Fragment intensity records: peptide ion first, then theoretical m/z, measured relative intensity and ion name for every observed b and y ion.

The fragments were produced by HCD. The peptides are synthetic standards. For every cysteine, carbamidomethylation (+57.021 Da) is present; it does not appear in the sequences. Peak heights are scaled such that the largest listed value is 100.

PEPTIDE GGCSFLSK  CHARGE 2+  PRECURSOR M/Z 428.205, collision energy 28
115.05	26	b2
147.11	15	y1
234.14	52	y2
275.08	19	b3
347.23	25	y3
362.11	1	b4
371.18	49	y6++
399.69	7	y7++
494.30	27	y4
509.18	1	b5
581.33	100	y5
622.27	1	b6
741.36	39	y6
798.38	1	y7

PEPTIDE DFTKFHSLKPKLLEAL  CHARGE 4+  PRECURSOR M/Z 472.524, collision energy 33
132.10	100	y1
203.14	21	y2
263.10	19	b2
364.15	4	b3
388.69	9	b6++
432.21	7	b7++
443.92	2	b11+++
465.95	1	y12+++
481.61	3	b12+++
519.30	7	b13+++
552.80	4	b9++
562.32	8	b14+++
586.00	8	b15+++
591.35	2	y15+++
601.32	3	b10++
624.89	1	y11++
639.31	2	b5
665.37	2	b11++
721.91	3	b12++
776.37	3	b6
778.45	2	b13++
976.49	2	b8

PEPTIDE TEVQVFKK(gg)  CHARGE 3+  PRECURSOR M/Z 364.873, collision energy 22
231.10	100	b2
261.16	9	y1
330.17	11	b3
382.23	9	y5++
389.25	13	y2
431.76	24	y6++
458.22	15	b4
536.32	42	y3
557.29	7	b5
635.39	67	y4
763.45	17	y5

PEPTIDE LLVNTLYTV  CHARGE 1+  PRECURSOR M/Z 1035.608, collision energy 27
227.18	19	b2
382.20	19	y3
541.33	94	b5
654.42	100	b6
817.48	52	b7

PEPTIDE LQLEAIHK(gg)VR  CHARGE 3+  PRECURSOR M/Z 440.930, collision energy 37
175.12	16	y1
242.15	14	b2
274.19	18	y2
327.20	47	y4++
383.74	5	y5++
419.26	8	y6++
483.78	5	y7++
484.28	3	b4
516.33	54	y3
540.32	4	y8++
653.38	100	y4
766.47	26	y5
837.51	39	y6
966.55	28	y7
1079.63	2	y8

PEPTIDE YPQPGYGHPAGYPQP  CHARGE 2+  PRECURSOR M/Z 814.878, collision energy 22
116.07	3	y1
261.12	2	b2
341.18	39	y3
389.18	13	b3
504.25	2	y4
561.27	1	y5
563.26	2	b11++
620.79	2	y12++
644.79	9	b12++
684.82	8	y13++
693.32	4	b13++
706.32	2	b6
729.36	10	y7
733.35	8	y14++
757.35	100	b14++
900.40	13	b8
923.44	2	y9
1068.49	4	b10
1125.51	6	b11
1240.57	18	y12
1288.57	31	b12
1513.69	1	b14

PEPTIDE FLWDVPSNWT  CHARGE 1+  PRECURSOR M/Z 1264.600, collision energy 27
261.16	6	b2
306.14	2	y2
420.19	3	y3
447.24	2	b3
562.27	19	b4
604.27	100	y5
661.33	10	b5
703.34	8	y6
959.46	3	b8
1004.45	2	y8
1145.54	7	b9

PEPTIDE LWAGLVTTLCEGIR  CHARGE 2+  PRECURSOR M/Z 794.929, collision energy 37
175.12	20	y1
300.17	50	b2
345.22	29	y3
371.21	6	b3
428.23	16	b4
474.27	6	y4
541.31	7	b5
634.30	19	y5
640.38	1	b6
747.38	19	y6
848.43	28	y7
949.48	100	y8
1048.55	86	y9
1161.63	16	y10
1218.65	60	y11
1289.69	96	y12
1475.77	1	y13